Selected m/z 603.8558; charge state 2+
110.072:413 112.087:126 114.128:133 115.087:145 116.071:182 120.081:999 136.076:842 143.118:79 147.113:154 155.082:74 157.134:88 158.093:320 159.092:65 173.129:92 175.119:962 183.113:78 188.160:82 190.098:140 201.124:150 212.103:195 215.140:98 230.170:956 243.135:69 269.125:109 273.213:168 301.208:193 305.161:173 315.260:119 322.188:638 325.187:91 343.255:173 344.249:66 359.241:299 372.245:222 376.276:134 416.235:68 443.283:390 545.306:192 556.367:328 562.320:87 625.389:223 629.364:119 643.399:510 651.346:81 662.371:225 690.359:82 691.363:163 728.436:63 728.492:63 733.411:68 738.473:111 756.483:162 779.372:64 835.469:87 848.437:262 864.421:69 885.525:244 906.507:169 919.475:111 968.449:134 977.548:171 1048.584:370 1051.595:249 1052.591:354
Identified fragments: Imm-R-NH3 112.09 | Imm-F 120.08 | y1-NH3 158.09 | int(LS-CO) 173.13 | y1 175.12 | int(LS-H2O) 183.11 | int(LS) 201.12 | int(LE-CO) 215.14 | whole tag 230.17 | int(LE) 243.14 | a1 273.21 | b1 301.21 | y2-NH3 305.16 | y2 322.19 | a2 344.25 | b2 372.25 | b3 443.28 | b4 556.37 | b5-H2O 625.39 | b5 643.40 | y5 651.35 | a6 728.49 | b6-H2O 738.47 | b6 756.48 | y7 835.47 | b7 885.53 | y8 906.51
Candidate sequences:
1. [TMT6plex]-AAALSLEFR: 99%
Chemical formula: C52[13C]4H92N13[15N]O15
Calculated monoisotopic mass: 1205.6971 Da
Mass error: -0.1 ppm
Source protein: Uncharacterized protein, isoform G (Dmel\CG12065, A0A6H2EDG9)
Species: Drosophila melanogaster
Precursor neutral mass: 1205.697 Da

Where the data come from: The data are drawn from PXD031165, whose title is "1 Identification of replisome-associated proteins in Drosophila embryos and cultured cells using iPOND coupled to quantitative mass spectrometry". Sample: Drosophila melanogaster. Recorded for this sample: extract: iPOND streptavidin pull-down of EdU-labelled nascent chromatin; multiplexed conditions: EdU pulse and thymidine chase replicates. Peptides were generated by digestion with trypsin. Fragmentation mode: HCD.